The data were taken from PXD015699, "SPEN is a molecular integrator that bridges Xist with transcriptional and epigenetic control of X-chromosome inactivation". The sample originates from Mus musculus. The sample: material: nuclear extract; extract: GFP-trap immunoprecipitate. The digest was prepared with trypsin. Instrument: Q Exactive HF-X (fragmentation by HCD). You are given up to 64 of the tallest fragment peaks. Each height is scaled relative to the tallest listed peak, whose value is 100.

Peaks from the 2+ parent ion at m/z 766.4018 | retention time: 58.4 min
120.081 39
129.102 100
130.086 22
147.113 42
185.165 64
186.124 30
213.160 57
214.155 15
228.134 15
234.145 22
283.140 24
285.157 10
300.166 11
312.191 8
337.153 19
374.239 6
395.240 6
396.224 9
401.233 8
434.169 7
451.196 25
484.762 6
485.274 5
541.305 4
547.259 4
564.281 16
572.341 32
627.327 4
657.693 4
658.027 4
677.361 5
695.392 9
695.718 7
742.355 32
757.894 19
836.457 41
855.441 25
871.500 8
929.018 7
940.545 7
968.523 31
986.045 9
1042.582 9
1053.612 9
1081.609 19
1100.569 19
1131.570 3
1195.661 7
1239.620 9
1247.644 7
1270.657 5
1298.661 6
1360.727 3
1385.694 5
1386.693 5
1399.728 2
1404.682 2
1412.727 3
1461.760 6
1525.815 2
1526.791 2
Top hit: RIMPEDIIINCSK [firm]
PTMs: none | Molecular formula: C65H114N18O20S2 | Precursor error: -0.5 ppm | Share of listed intensity explained: 48% | Bonds covered: 9 of 12 | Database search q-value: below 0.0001 | Organism: Mus musculus | Observed mass: 1530.789 Da
Explained peaks:
147.113  y1 +K
234.145  y2 +S
337.153  y3 +C
451.196  y4 +N
564.281  y5 +I
677.361  y6 +I
1131.570  y10
401.233  b3 +RIM
627.327  b5 +PE
742.355  b6 +D
855.441  b7 +I
968.523  b8 +I
484.762  b8^2
1081.609  b9 +I
541.305  b9^2
1195.661  b10 +N
1298.661  b11 +C
1385.694  b12 +S
129.102  y1-H2O
130.086  y1-NH3
434.169  y4-NH3
547.259  y5-NH3
1053.612  a9
1270.657  a11
757.894  prec-NH3^2
1386.693  b12 M+1
Apparently also in the isolation window: LVINGKPITIFQERDPTNIK (3+), giving b2 213.160, y3 374.239, y5 572.341, y9 1100.569, y10 1247.644, y11 1360.727, y12 1461.760